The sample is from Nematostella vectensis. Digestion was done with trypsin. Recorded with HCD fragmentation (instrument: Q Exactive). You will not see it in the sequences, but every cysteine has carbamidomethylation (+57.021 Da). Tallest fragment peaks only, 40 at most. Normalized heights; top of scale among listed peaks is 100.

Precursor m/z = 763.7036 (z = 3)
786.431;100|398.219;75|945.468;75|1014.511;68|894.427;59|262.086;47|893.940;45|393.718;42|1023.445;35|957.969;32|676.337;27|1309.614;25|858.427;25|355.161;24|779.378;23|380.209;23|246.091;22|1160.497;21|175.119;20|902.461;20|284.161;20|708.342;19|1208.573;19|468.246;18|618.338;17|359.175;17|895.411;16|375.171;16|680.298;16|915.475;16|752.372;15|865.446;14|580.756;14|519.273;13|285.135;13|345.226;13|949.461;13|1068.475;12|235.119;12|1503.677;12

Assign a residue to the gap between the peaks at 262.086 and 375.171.
Observed difference: 113.085. Matching residue: leucine or isoleucine (L/I). Residue mass: 113.084.

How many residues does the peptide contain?
20 residues in total.

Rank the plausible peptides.
TCLQAGDREEITEPAVCALR
Confidence in the match: secure, 99%
Other possibilities: none close

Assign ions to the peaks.
786.431  y7
1014.511  y18(2+)
262.086  b2
893.940  y16(2+)
393.718  y7(2+)
957.969  y17(2+)
858.427  y15(2+)
1160.497  b10
175.119  y1
618.338  y5
375.171  b3
915.475  y8
580.756  b10(2+)
519.273  y4
949.461  y17-NH3(2+)
1503.677  b13

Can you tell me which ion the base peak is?
m/z 786.431 is y7: the last 7 residues (PAVCALR), charge 1+.

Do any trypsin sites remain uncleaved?
Yes, 1; the enzyme did not cut after R8.